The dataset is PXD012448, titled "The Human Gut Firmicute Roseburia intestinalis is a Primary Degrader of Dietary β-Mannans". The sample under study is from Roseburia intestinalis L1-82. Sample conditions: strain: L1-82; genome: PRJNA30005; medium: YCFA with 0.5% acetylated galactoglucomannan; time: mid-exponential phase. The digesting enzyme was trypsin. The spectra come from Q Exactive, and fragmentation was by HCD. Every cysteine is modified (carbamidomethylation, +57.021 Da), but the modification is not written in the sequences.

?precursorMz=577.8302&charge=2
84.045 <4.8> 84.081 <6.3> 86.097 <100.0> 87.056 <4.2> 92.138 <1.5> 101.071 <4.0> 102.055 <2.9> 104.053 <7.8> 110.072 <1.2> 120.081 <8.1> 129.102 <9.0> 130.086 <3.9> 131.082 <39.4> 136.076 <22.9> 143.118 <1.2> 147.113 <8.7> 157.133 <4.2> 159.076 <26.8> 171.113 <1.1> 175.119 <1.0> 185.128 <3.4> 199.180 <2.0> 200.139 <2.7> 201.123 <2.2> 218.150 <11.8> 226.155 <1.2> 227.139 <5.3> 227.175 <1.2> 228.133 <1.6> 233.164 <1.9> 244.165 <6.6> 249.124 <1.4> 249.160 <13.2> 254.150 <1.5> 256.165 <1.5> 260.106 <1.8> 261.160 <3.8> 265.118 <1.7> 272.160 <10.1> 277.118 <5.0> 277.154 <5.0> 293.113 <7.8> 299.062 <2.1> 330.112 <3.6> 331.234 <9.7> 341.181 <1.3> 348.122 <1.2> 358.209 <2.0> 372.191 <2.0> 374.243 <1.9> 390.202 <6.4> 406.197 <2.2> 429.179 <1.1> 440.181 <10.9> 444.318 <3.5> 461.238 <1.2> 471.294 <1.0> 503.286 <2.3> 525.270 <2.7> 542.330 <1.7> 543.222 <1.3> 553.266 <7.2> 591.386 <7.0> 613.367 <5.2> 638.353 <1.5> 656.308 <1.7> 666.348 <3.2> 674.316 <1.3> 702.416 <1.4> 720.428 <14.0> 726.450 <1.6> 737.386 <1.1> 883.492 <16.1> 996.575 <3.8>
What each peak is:
m/z 86.097: imm(L/I)
m/z 131.082: a2
m/z 159.076: b2
m/z 136.076: imm(Y)
m/z 883.492: y7
m/z 720.428: y6
m/z 249.160: int. LY-28
m/z 218.150: y2
m/z 440.181: int. YEF
m/z 272.160: b3
m/z 331.234: y3
m/z 129.102: y1-18
m/z 147.113: y1
m/z 120.081: imm(F)
m/z 293.113: int. YE
m/z 553.266: int. LYEF
m/z 591.386: y5
m/z 244.165: a3
m/z 390.202: int. EFL
m/z 84.081: imm(K-17)
m/z 277.118: int. EF
m/z 277.154: int. LY
m/z 84.045: imm(E-18)
m/z 157.133: int. AL-28
m/z 130.086: y1-17
m/z 261.160: int. FL
m/z 996.575: y8
m/z 444.318: y4
m/z 185.128: int. AL
m/z 102.055: imm(E)
m/z 200.139: y2-18
m/z 503.286: int. EFLI
m/z 406.197: int. LYE
m/z 201.123: y2-17
m/z 372.191: int. EFL-18
m/z 199.180: int. LI-28
m/z 233.164: int. FL-28
m/z 374.243: int. FLI
m/z 265.118: int. YE-28
m/z 254.150: b3-18
m/z 702.416: y6-18
m/z 249.124: int. EF-28
m/z 227.175: int. LI
Top candidate: SALYEFLIAK (0.99)
Modifications: none; Elemental formula: C56H87N11O15; Mass error: +6.5 ppm; Explained intensity: 86%; Cleavages seen: 8 of 9; Taxon: Roseburia intestinalis; Measured neutral mass: 1153.646 Da; Order not shown by the fragments: S1-A2
Probable co-eluting peptide: EAM(ox)VNIAMQIAALNPK, charge 3, m/z 577.31; its peaks: b3 348.122, y3 358.209, y4 471.294, y5 542.330, y6 613.367, b6 674.316, y7 726.450